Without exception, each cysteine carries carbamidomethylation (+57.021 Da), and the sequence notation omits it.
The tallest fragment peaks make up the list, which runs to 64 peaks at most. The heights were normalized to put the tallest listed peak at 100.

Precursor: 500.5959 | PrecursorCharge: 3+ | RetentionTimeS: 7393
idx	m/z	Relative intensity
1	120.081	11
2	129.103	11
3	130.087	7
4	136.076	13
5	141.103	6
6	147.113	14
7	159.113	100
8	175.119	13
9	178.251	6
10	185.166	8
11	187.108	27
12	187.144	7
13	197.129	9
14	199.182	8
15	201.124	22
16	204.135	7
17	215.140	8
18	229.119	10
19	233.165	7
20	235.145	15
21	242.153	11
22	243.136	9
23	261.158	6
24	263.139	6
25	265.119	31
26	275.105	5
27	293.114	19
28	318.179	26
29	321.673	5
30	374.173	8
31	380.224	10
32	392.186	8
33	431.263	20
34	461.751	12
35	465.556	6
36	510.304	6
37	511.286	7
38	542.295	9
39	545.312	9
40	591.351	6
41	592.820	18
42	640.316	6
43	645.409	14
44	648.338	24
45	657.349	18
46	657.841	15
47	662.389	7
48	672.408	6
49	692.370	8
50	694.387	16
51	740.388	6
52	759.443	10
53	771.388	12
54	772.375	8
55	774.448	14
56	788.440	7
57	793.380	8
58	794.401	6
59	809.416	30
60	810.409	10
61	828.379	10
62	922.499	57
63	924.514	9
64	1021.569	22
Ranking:
1) SVEYVLDLQLGGGK, carrying a sodium ion in place of a proton (+21.982 Da) at an undetermined site - very likely
Observed mass: 1498.766 Da
Fragment assignments: 147.113 is y1; 204.135 is y2; 261.158 is y3; 318.179 is y4; 431.263 is y5; 672.408 is y7; 809.416 is y8; 922.499 is y9; 461.751 is y9²⁺; 1021.569 is y10; 511.286 is y10²⁺; 592.820 is y11²⁺; 657.349 is y12²⁺; 187.108 is b2; 828.379 is b7; 129.103 is y1-H2O; 130.087 is y1-NH3; 542.295 is y6-NH3; 648.338 is y12-H2O²⁺; 159.113 is a2; 201.124 is int. VE-CO; 229.119 is int. VE; 235.145 is int. YV-CO; 242.153 is int. LQ; 263.139 is int. YV; 265.119 is int. EY-CO; 275.105 is int. EY-H2O; 293.114 is int. EY; 374.173 is int. VEY-H2O; 392.186 is int. VEY; 136.076 is imm(Y)

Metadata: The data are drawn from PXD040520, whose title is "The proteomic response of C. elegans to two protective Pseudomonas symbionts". Sample: Caenorhabditis elegans. The sample: material: whole body; genotype: wild type; treatment: Escherichia coli OP50 (control); time: 12 h post L4 (young adult); medium: peptone-free medium plates. Proteolytic enzyme: trypsin. Mass spectrometer Orbitrap Fusion Lumos, fragmentation HCD.